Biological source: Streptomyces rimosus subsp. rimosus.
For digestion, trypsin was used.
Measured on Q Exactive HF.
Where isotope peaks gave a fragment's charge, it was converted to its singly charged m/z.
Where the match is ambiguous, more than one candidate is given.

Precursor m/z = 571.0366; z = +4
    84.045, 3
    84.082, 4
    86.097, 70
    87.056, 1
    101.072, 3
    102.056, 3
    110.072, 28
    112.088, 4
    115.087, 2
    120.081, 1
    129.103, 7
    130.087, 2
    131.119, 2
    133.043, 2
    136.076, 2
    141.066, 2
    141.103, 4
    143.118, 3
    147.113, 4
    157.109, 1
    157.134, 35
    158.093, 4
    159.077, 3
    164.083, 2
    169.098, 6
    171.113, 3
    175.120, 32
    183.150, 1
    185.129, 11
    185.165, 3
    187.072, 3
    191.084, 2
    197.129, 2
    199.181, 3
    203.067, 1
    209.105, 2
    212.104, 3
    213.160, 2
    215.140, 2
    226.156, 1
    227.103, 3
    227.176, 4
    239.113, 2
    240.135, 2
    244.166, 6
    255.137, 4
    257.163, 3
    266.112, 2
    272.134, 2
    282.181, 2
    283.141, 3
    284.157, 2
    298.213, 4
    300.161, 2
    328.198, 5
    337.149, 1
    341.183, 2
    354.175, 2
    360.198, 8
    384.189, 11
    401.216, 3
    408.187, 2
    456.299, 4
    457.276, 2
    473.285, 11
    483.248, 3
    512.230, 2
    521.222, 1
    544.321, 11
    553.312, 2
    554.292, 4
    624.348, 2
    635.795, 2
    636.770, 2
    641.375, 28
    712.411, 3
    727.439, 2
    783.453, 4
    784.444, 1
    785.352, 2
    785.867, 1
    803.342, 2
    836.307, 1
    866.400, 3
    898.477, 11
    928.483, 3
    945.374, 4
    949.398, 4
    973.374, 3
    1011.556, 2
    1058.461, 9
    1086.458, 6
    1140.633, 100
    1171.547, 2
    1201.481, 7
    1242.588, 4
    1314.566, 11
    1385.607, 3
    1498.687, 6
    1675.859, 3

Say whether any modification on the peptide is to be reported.
Yes, the peptide carries carbamidomethylation on C4.

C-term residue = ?
Arginine, written R.

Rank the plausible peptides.
AIIC[Carbamidomethyl]THAHNDHIDAAPALANR
Reliability: 99%

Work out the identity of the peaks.
ion	m/z
imm(L/I)	86.097
imm(N)	87.056
imm(H)	110.072
imm(R-NH3)	112.088
imm(C(cam))	133.043
int. AP-CO	141.103
y1-H2O+	157.109
a2+	157.134
y1-NH3+	158.093
int. DA-CO	159.077
int. AP	169.098
y1+	175.120
b2+	185.129
int. DA	187.072
int. II-CO	199.181
int. HA	209.105
int. II	227.176
int. TH	239.113
int. AAP	240.135
y2-NH3+	272.134
int. PAL	282.181
b3+	298.213
y3+	360.198
y4+	473.285
int. IC[Carbamidomethyl]TH	512.230
y5+	544.321
y6-NH3+	624.348
b11++	635.795
y6+	641.375
y7+	712.411
y8+	783.453
y9+	898.477
y10+	1011.556
b13+	1498.687

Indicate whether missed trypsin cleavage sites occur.
None were missed.

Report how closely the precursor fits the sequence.
-0.4 ppm, based on a calculated m/z of 571.0368.

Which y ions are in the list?
y1, y3, y4, y5, y6, y7, y8, y9 and y10.